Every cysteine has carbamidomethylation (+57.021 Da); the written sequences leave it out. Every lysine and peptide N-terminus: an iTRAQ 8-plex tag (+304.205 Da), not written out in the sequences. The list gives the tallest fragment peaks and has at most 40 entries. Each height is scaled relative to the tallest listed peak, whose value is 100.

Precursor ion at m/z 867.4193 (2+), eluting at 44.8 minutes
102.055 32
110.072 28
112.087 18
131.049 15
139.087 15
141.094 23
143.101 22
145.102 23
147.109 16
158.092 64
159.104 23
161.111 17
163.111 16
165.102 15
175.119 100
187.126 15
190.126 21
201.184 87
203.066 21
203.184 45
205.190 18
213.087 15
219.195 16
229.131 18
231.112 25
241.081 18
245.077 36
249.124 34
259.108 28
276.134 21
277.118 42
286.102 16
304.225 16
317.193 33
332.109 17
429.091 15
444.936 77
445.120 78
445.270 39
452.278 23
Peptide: FQETSDEFEAAR (very likely)
Chemical formula: C68[13C]7H112N19[15N]O27; Intensity explained: 24%; Protein match: Structural maintenance of chromosomes protein 1A (Smc1a, Q9Z1M9); Observed mass: 1732.824 Da; Order not fixed by the main ion series: Q2-E9
Annotated peaks: y1+ at 175.119, y3+ at 317.193, b1+ at 452.278, y1-NH3+ at 158.092, y2-NH3+ at 229.131, E immonium at 102.055, R-NH3 immonium at 112.087

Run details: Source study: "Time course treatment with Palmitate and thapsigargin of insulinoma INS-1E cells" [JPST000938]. The sample is from Rattus rattus. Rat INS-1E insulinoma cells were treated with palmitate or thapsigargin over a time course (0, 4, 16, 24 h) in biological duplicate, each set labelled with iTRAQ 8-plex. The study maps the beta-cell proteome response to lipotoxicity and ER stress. The sample: material: INS-1E insulinoma cells; strain: INS-1E. The protein sample was treated with trypsin for digestion. Instrument used: LTQ Orbitrap Velos. Fragmentation used: HCD.